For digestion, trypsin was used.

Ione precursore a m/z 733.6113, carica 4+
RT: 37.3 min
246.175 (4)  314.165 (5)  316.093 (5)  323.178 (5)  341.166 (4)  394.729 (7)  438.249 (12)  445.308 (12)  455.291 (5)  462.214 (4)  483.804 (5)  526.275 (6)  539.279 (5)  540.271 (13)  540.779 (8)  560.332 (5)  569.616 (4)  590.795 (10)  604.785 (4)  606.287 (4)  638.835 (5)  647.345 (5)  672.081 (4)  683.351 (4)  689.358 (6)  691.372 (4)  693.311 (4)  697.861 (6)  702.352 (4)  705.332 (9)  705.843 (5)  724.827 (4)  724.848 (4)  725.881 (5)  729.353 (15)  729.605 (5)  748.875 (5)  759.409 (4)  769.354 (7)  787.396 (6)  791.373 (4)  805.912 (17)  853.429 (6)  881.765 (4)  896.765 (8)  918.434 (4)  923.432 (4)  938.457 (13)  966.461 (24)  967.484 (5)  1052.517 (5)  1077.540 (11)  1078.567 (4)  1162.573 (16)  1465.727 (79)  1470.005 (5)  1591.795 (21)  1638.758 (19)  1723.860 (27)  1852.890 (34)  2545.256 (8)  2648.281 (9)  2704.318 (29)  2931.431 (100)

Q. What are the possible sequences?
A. DLGTGKEQHITITAGSNMSDSDIDKAVK
Reliability: confident, 99%

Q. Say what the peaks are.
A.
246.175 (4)[none]  314.165 (5)[none]  316.093 (5)[none]  323.178 (5)[none]  341.166 (4)[none]  394.729 (7)[y7^2]  438.249 (12)[y8^2]  445.308 (12)[y4]  455.291 (5)[none]  462.214 (4)[none]  483.804 (5)[none]  526.275 (6)[none]  539.279 (5)[y10^2]  540.271 (13)[b10^2]  540.779 (8)[none]  560.332 (5)[y5]  569.616 (4)[none]  590.795 (10)[b11^2]  604.785 (4)[y11^2]  606.287 (4)[none]  638.835 (5)[b12-17^2]  647.345 (5)[b12^2]  672.081 (4)[none]  683.351 (4)[none]  689.358 (6)[b13-17^2]  691.372 (4)[none]  693.311 (4)[none]  697.861 (6)[b13^2]  702.352 (4)[none]  705.332 (9)[y13^2]  705.843 (5)[none]  724.827 (4)[none]  724.848 (4)[y14-18^2]  725.881 (5)[none]  729.353 (15)[precursor-17^4]  729.605 (5)[precursor-17^4 M+1]  748.875 (5)[none]  759.409 (4)[none]  769.354 (7)[y15^2]  787.396 (6)[y22^3]  791.373 (4)[b23^3]  805.912 (17)[none]  853.429 (6)[b17-18^2]  881.765 (4)[none]  896.765 (8)[none]  918.434 (4)[y18-17^2]  923.432 (4)[none]  938.457 (13)[none]  966.461 (24)[b9]  967.484 (5)[none]  1052.517 (5)[none]  1077.540 (11)[y10]  1078.567 (4)[none]  1162.573 (16)[b11-18]  1465.727 (79)[none]  1470.005 (5)[none]  1591.795 (21)[b16-18]  1638.758 (19)[y16]  1723.860 (27)[b17]  1852.890 (34)[y18]  2545.256 (8)[y24]  2648.281 (9)[none]  2704.318 (29)[none]  2931.431 (100)[precursor]

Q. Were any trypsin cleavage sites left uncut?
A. Missed after K6 and K25; count 2.

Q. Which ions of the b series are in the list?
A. b9, b10, b11, b12, b13, b17 and b23.

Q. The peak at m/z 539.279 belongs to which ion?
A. It is y10^2 at m/z 539.279: the last 10 residues (SDSDIDKAVK), charge 2+.